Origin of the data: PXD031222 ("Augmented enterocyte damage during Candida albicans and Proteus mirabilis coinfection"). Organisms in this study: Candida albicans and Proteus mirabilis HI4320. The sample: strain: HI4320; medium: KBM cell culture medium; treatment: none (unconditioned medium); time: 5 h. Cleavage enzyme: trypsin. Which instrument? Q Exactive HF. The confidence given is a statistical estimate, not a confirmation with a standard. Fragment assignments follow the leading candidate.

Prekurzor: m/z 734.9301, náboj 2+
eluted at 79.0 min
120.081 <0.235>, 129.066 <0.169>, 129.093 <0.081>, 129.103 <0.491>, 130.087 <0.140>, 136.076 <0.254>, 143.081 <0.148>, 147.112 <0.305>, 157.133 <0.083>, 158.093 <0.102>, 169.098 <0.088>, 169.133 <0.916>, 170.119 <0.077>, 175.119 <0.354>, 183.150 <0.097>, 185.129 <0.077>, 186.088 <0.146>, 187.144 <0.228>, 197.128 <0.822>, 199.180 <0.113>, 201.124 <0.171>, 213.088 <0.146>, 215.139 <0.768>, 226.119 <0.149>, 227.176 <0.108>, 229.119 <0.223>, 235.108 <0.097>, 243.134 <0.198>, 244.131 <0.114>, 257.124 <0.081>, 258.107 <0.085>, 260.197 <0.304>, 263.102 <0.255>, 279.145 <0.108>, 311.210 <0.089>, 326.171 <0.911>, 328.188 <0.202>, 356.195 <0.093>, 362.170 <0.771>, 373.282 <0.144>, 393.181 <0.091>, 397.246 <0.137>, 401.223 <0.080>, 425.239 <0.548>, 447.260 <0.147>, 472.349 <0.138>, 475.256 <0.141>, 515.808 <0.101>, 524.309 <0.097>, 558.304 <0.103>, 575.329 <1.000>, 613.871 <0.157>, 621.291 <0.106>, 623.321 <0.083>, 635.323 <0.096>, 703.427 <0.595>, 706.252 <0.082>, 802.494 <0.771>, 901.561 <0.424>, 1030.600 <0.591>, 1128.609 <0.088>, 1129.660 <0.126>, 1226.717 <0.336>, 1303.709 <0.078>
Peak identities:
120.081,imm. F
158.093,y1-NH3
175.119,y1
215.139,a2
243.134,b2
326.171,internal-PVE
328.188,internal-VEV
425.239,internal-PVEV
515.808,y9^2
524.309,internal-PVEVV
558.304,y5-NH3
575.329,y5
613.871,y11^2
703.427,y6
802.494,y7
901.561,y8
1030.600,y9
1129.660,y10
1226.717,y11
Likeliest peptide: EIPVEVVKPGFVR
Chance of being right: 0.99
PTMs: none
Matched intensity: 47%
Bond coverage: 8 of 12
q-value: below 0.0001
Observed mass: 1467.846 Da